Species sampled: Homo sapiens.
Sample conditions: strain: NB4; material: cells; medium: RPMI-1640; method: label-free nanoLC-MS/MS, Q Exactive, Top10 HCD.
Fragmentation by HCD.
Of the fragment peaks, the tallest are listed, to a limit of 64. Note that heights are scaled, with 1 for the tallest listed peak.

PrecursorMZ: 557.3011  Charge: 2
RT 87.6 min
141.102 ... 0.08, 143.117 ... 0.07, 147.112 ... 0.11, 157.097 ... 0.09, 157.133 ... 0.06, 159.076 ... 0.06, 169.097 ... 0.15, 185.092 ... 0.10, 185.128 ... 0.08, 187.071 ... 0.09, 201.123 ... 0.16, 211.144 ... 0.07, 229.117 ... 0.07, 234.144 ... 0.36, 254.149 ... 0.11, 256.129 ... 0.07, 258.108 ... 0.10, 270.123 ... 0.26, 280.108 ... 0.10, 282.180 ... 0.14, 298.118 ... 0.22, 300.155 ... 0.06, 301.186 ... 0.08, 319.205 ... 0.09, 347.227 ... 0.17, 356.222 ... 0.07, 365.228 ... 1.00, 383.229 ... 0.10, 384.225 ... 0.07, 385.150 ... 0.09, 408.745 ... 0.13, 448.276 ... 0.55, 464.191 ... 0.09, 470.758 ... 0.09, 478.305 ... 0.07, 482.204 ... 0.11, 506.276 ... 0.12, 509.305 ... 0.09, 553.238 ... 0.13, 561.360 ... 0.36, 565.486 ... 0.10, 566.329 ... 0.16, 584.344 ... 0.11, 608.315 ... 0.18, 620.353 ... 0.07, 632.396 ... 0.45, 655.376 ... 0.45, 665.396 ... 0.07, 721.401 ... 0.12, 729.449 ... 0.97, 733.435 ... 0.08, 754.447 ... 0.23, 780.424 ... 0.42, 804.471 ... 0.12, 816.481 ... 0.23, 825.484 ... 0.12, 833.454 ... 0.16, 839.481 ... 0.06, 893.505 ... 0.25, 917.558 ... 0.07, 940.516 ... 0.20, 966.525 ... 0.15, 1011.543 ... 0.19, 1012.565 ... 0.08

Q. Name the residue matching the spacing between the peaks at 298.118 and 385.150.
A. The step is 87.032; serine (S) has residue mass 87.032 and matches it.

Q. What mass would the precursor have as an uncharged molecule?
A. In daltons, 1112.588, from (m/z − 1.00728) × 2.

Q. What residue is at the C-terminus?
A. The residue is lysine (K).

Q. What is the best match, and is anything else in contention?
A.
* (-17.03)-QWSPALTISK: 99%

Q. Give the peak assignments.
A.
y1 +K: 147.112
y2 +S: 234.144
y3 +I: 347.227
y4 +T: 448.276
y5 +L: 561.360
y6 +A: 632.396
y7 +P: 729.449
y7++: 365.228
y8 +S: 816.481
y8++: 408.745
b2 +(-17.03)-QW: 298.118
b3 +S: 385.150
b4 +P: 482.204
b5 +A: 553.238
y7-H2O++: 356.222
b2-H2O: 280.108
b4-H2O: 464.191
a2: 270.123
PA-CO internal: 141.102
SP-CO internal: 157.097
AL-CO internal: 157.133
PA internal: 169.097
SP internal: 185.092
AL internal: 185.128
IS internal: 201.123
SPA internal: 256.129
PAL internal: 282.180
PALT internal: 383.229